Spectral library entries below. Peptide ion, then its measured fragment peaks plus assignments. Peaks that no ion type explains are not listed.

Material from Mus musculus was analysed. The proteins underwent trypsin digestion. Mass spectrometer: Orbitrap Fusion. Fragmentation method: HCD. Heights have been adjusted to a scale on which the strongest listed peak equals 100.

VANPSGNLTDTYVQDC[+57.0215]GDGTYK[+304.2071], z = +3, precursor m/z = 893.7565
101.071	8	imm(Q)
136.076	44	imm(Y)
143.118	7	a2
171.113	14	b2
185.092	5	internal PS
228.134	10	internal NL
242.114	6	internal PSG
244.093	13	internal QD
276.065	12	internal DC[+57.0215]
285.156	18	b3
305.215	7	tag ion
333.087	11	internal DC[+57.0215]G
343.163	9	internal VQD
356.157	17	internal NPSG
448.115	6	internal DC[+57.0215]GD
451.321	94	y1
452.216	7	b5-17
469.242	17	b5
481.195	6	internal TDTY
614.385	100	y2
623.279	6	b7-17
640.304	7	b7
715.434	21	y3
736.365	6	b8-17
753.391	9	b8
754.445	9	y4-18
772.454	49	y4
869.469	6	y5-18
887.478	10	y5
926.491	12	y6-18
944.501	23	y6
1052.505	6	b11-18
1053.497	9	b11-17
1070.513	10	b11
1086.524	6	y7-18
1104.536	11	y7
1201.549	7	y8-18
1219.560	21	y8
1233.573	6	b12
1330.595	6	y9-17
1347.614	5	y9
ID confidence: firm, 99%

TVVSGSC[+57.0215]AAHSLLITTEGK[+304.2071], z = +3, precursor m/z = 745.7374
110.071	27	imm(H)
173.129	77	a2
185.092	9	internal TT-18
187.108	9	internal VS
201.124	66	b2
203.102	10	internal TT
300.192	8	b3
305.216	33	tag ion
451.322	100	y1
508.344	75	y2
637.387	36	y3
738.435	29	y4
839.482	33	y5
952.438	9	b10-18
952.568	8	y6
968.518	11	y16^2+
970.443	19	b10
1057.472	10	b11
1152.546	8	b12-18
1170.562	16	b12
1283.641	28	b13
ID confidence: firm, 99%

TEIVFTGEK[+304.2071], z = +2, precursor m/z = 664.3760
102.055	2	imm(E)
120.081	8	imm(F)
159.077	2	internal TG
185.165	7	internal IV-28
203.103	20	a2
213.160	5	internal IV
215.139	2	internal EI-28
219.150	4	internal VF-28
221.129	4	internal FT-28
231.098	100	b2
231.111	3	internal FT-18
243.135	2	internal EI
247.144	6	internal VF
249.124	7	internal FT
288.120	2	internal TGE
305.216	5	tag ion
316.187	2	a3
326.171	3	b3-18
330.184	2	internal VFT-18
344.182	44	b3
348.192	2	internal VFT
369.721	2	y4^2+
415.256	3	a4
425.240	2	b4-18
434.250	4	y5-18^2+
443.251	7	b4
451.321	32	y1
483.783	2	y6-18^2+
580.364	10	y2
637.385	42	y3
720.423	4	y4-18
738.433	47	y4
867.490	6	y5-18
885.502	46	y5
966.557	2	y6-18
984.569	15	y6
ID confidence: firm, 99%

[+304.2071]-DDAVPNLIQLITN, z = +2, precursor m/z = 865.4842
101.071	4	imm(Q)
234.109	7	y2
325.188	22	internal PNL
347.196	5	y3
438.273	7	internal PNLI
535.272	6	b2
566.332	6	internal PNLIQ
606.308	14	b3
705.377	100	b4
916.474	21	b6
1029.558	12	b7
1142.644	12	b8
ID confidence: firm, 99%